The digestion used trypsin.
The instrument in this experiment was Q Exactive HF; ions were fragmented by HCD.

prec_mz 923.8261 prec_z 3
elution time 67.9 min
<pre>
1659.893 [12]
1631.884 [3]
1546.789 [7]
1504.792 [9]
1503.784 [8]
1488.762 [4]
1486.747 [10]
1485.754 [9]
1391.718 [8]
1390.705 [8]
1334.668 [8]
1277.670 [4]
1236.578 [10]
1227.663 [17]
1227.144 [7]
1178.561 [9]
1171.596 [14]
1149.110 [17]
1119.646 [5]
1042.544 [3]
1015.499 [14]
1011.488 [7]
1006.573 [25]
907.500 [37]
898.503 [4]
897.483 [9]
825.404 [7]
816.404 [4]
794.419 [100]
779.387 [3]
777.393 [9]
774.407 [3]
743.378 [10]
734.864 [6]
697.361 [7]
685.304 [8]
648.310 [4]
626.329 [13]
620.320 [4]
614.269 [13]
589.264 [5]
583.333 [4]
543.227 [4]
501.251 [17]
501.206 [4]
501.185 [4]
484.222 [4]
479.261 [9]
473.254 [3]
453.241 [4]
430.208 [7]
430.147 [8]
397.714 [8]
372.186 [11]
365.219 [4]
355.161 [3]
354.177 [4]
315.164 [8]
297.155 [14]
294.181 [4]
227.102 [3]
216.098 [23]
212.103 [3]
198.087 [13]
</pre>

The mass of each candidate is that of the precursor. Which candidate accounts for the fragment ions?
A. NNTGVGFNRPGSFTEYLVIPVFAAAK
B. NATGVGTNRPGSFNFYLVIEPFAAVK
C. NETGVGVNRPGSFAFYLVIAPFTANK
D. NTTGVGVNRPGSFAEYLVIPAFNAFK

Candidate D. A count of matched b and y ions gives 0 for A, 0 for B, 0 for C and 15 for D.

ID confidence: 90%
Marked peaks: 198.087: b2-H2O, 216.098: b2, 294.181: y2, 315.164: int TGVG, 365.219: y3, 397.714: y7^2+, 430.208: int PAFN, 479.261: y4, 589.264: int PGSFAE, 626.329: y5, 648.310: int PAFNAF, 697.361: y6, 743.378: b8, 777.393: y7-NH3, 794.419: y7, 907.500: y8, 1006.573: y9, 1119.646: y10, 1149.110: y21^2+, 1227.144: y23^2+, 1277.670: y24^2+